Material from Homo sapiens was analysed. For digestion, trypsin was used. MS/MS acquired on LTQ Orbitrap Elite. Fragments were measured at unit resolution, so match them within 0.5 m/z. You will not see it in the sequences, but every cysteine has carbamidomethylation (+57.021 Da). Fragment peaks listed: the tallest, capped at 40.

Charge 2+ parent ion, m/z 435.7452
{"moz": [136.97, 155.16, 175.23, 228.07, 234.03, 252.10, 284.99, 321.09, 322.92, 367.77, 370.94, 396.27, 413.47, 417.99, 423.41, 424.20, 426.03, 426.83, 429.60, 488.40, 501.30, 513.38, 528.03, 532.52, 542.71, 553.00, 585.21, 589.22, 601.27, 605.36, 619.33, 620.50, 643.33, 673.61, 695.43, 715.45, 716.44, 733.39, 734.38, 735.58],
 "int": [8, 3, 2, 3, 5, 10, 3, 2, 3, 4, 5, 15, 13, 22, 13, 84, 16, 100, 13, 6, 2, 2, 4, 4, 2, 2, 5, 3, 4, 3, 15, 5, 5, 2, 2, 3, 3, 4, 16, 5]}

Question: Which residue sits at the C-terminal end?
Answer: Residue: lysine (K).

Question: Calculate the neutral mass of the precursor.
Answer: By the relation M = (m/z − 1.00728) × 2, M is 869.476 Da.

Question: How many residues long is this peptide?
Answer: Number of residues: 7.

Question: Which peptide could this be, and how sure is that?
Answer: K[Label:13C(6)15N(2)]DVHMPK[Label:13C(6)15N(2)] - 98%

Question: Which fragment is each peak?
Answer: 155.16 = y1, 252.10 = b2 or y2, 367.77 = y6++, 426.83 = precursor-H2O++, 488.40 = b4, 601.27 = b5-H2O, 619.33 = y5 or b5, 734.38 = y6, 735.58 = y6 13C

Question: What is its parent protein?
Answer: Putative ribosomal protein eS10-like (RPS10P5, Q9NQ39), residues 25 to 31; it is shared, with other genes numbering 1.

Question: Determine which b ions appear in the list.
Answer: b4.